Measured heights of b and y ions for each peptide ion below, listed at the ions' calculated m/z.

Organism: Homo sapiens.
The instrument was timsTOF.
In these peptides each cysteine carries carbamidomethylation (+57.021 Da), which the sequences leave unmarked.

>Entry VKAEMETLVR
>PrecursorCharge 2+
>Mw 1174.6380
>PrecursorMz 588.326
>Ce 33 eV
|Ion m/z|RA|assignment|
|:---|:---|:---|
|228.171|76|b2|
|299.208|54|b3|
|387.271|69|y3|
|428.250|51|b4|
|488.319|60|y4|
|559.291|36|b5|
|617.362|64|y5|
|688.333|17|b6|
|748.402|44|y6|
|877.445|52|y7|
|948.482|100|y8|
|1076.577|7|y9|

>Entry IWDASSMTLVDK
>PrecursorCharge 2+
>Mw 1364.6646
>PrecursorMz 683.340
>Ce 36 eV
|Ion m/z|RA|assignment|
|:---|:---|:---|
|262.140|7|y2|
|300.171|62|b2|
|361.208|47|y3|
|415.198|100|b3|
|474.292|82|y4|
|486.235|53|b4|
|706.380|49|y6|
|880.444|33|y8|
|892.387|43|b8|
|951.482|78|y9|
|1066.509|41|y10|

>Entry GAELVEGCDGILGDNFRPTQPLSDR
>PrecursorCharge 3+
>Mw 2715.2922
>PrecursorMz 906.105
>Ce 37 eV
|Ion m/z|RA|assignment|
|:---|:---|:---|
|258.108|100|b3|
|371.193|86|b4|
|457.241|48|y8^2|
|470.261|45|b5|
|535.291|60|y9^2|
|587.315|42|y5|
|599.304|32|b6|
|608.825|25|y10^2|
|656.325|25|b7|
|665.847|62|y11^2|
|751.871|92|y13^2|
|808.413|37|y14^2|
|816.356|39|b8|
|864.955|38|y15^2|
|893.466|72|y16^2|
|913.474|29|y8|
|931.383|13|b9|
|950.979|72|y17^2|
|988.404|33|b10|
|1030.995|44|y18^2|
|1059.505|79|y19^2|
|1101.488|29|b11|
|1124.027|97|y20^2|
|1173.561|56|y21^2|
|1214.572|5|b12|
|1230.103|23|y22^2|
|1294.624|25|y23^2|
|1330.686|30|y11|

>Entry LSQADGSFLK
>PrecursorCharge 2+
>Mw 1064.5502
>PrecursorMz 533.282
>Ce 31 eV
|Ion m/z|RA|assignment|
|:---|:---|:---|
|329.182|31|b3|
|400.219|31|b4|
|407.265|45|y3|
|494.297|58|y4|
|515.246|37|b5|
|551.319|89|y5|
|666.346|85|y6|
|737.383|100|y7|
|806.368|7|b8|
|865.441|25|y8|
|952.473|42|y9|

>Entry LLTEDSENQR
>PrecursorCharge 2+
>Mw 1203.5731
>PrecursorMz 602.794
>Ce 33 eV
|Ion m/z|RA|assignment|
|:---|:---|:---|
|227.175|100|b2|
|328.223|78|b3|
|546.263|8|y4|
|633.295|74|y5|
|748.322|31|y6|
|877.365|28|y7|
|978.412|90|y8|

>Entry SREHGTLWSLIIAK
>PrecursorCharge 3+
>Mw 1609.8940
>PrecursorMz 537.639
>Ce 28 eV
|Ion m/z|RA|assignment|
|:---|:---|:---|
|334.659|100|b6^2|
|444.318|45|y4|
|484.241|31|b8^2|
|510.242|18|b4|
|527.757|55|b9^2|
|557.402|44|y5|
|584.299|29|b10^2|
|640.841|69|b11^2|
|644.434|62|y6|
|668.311|52|b6|
|781.395|42|b7|
|830.513|33|y7|
|943.598|17|y8|
|1101.667|14|y10|